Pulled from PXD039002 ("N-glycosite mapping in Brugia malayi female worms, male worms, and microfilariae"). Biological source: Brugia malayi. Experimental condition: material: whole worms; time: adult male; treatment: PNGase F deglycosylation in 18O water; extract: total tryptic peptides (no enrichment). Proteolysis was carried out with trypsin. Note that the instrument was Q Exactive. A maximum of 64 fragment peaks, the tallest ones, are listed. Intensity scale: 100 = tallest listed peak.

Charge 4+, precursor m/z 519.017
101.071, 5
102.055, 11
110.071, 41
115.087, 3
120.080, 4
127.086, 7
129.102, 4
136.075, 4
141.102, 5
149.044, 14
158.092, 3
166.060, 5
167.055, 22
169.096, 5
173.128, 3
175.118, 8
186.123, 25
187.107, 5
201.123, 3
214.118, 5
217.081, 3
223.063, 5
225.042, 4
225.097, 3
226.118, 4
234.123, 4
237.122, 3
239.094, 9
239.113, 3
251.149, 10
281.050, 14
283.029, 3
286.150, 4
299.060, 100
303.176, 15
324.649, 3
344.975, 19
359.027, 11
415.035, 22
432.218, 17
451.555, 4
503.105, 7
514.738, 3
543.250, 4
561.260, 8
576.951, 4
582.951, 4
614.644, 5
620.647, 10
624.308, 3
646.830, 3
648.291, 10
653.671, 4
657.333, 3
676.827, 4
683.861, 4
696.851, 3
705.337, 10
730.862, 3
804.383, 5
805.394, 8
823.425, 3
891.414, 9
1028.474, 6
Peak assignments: 175.118 -> y1 | 303.176 -> y2 | 432.218 -> y3 | 561.260 -> y4 | 648.291 -> y5 | 324.649 -> y5(2+) | 804.383 -> y7 | 891.414 -> y8 | 1028.474 -> y9 | 514.738 -> y9(2+) | 676.827 -> y12(2+) | 451.555 -> y12(3+) | 705.337 -> y13(2+) | 805.394 -> y15(2+) | 582.951 -> y16(3+) | 620.647 -> y17(3+) | 653.671 -> y18(3+) | 214.118 -> b2 | 158.092 -> y1-17 | 286.150 -> y2-17 | 543.250 -> y4-18 | 186.123 -> a2 | 101.071 -> immonium Q | 102.055 -> immonium E | 110.071 -> immonium H
Peptide: NVIHTVGPQVHSGVSEEQR (99%)
PTMs: none
Chemical formula: C87H141N29O30
Theoretical neutral mass: 2072.0399 Da
Matched intensity: 40%
Bonds covered: 14 of 18
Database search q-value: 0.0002
Species: Brugia malayi
Neutral mass: 2072.039 Da
Order not shown by the fragments: T5-V6, P8-V10, G13-V14